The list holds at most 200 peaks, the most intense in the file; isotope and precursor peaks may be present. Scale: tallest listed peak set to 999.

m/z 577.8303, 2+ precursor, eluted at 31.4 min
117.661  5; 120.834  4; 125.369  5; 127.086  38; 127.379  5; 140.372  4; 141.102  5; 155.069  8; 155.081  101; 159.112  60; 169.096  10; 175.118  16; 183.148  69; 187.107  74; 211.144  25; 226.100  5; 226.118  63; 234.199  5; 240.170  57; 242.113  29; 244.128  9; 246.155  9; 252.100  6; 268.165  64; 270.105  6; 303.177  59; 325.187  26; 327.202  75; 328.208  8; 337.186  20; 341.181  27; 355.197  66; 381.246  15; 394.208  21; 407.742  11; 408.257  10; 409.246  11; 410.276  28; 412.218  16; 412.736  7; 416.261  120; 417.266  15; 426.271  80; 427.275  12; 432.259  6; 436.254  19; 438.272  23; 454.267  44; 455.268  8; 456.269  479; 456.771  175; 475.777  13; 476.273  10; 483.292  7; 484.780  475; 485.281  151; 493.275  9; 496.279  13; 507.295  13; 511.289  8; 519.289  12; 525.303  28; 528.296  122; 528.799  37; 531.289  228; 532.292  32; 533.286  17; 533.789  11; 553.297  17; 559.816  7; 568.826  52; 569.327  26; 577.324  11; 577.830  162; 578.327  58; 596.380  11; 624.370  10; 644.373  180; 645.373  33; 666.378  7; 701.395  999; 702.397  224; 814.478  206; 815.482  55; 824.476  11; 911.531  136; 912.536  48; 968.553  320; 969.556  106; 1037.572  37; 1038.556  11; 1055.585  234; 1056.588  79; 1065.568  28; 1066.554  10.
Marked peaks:
- 175.118: y1
- 246.155: y2
- 303.177: y3
- 416.261: y4
- 531.289: y5
- 644.373: y6
- 701.395: y7
- 814.478: y8
- 407.742: y8^2
- 911.531: y9
- 456.269: y9^2
- 968.553: y10
- 484.780: y10^2
- 1055.585: y11
- 528.296: y11^2
- 187.107: b2
- 244.128: b3
- 341.181: b4
- 454.267: b5
- 511.289: b6
- 624.370: b7
- 475.777: y10-H2O^2
- 1037.572: y11-H2O
- 1038.556: y11-NH3
- 519.289: y11-H2O^2
- 169.096: b2-H2O
- 226.118: b3-H2O
- 436.254: b5-H2O
- 493.275: b6-H2O
- 159.112: a2
- 426.271: a5
- 483.292: a6
- 596.380: a7
- 568.826: precursor-H2O^2
- 577.830: precursor^2
- 127.086: GP-CO internal
- 155.081: GP internal
- 183.148: PI-CO internal
- 211.144: PI internal
- 242.113: SGP internal
- 268.165: GPI internal
- 325.187: GPIG internal
- 355.197: SGPI internal
- 381.246: PIGL internal
- 496.279: PIGLD internal
- 417.266: y4 iso1
- 427.275: a5 iso1
- 455.268: b5 iso1
- 456.771: y9^2 iso1
- 485.281: y10^2 iso1
- 528.799: y11^2 iso1
- 532.292: y5 iso1
- 569.327: precursor-H2O^2 iso1
- 578.327: precursor^2 iso1
- 645.373: y6 iso1
- 702.397: y7 iso1
- 815.482: y8 iso1
- 912.536: y9 iso1
- 969.556: y10 iso1
- 1056.588: y11 iso1
Proposed peptides:
1. VSGPIGLDLGAR - confident
Elemental formula: C50H87N15O16 | Precursor error: +0.5 ppm | Share of listed intensity explained: 92% | Protein match: Putative xanthine dehydrogenase subunit A (pucA, A0A0D8FWN5) | Protein's organism: Ferrimicrobium acidiphilum

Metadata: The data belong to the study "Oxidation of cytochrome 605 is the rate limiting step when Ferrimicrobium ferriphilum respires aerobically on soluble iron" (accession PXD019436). The sample derives from Ferrimicrobium acidiphilum DSM 19497. Digestion was done with trypsin. Fragment spectra were generated by HCD and measured on Orbitrap Fusion.